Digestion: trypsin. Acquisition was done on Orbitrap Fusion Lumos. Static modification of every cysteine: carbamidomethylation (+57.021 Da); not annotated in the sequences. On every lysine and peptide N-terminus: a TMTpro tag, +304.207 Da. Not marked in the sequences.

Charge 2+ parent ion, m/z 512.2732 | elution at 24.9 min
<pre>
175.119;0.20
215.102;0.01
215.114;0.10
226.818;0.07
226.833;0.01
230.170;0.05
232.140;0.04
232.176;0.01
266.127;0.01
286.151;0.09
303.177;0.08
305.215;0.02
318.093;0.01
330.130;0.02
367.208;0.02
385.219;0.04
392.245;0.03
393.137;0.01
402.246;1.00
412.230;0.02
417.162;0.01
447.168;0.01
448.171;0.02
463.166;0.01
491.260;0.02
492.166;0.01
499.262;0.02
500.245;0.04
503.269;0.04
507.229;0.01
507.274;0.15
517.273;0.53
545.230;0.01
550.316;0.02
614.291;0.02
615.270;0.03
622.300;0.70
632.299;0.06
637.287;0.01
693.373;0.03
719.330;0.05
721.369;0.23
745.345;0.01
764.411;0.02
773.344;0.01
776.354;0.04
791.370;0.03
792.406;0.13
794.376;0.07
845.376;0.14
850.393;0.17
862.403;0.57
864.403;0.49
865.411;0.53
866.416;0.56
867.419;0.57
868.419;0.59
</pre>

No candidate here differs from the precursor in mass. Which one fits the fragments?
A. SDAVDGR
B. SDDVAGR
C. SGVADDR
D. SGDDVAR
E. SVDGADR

Choose B, SDDVAGR. Matched ions (b and y): 7 for A, 11 for B, 3 for C, 3 for D and 3 for E.

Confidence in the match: confident, 99%
Interpreted peaks: y1 175.119, y2 232.140, y3 303.177, y4 402.246, y5 517.273, y6 632.299, b1 392.245, b2 507.274, b3 622.300, b4 721.369, b5 792.406, y2-NH3 215.114, y3-NH3 286.151, y4-NH3 385.219, y5-H2O 499.262, y5-NH3 500.245, y6-H2O 614.291, y6-NH3 615.270, a4 693.373, a5 764.411, prec-H2O++ 503.269, internal DV 215.102, internal DDV 330.130, tag ion 305.215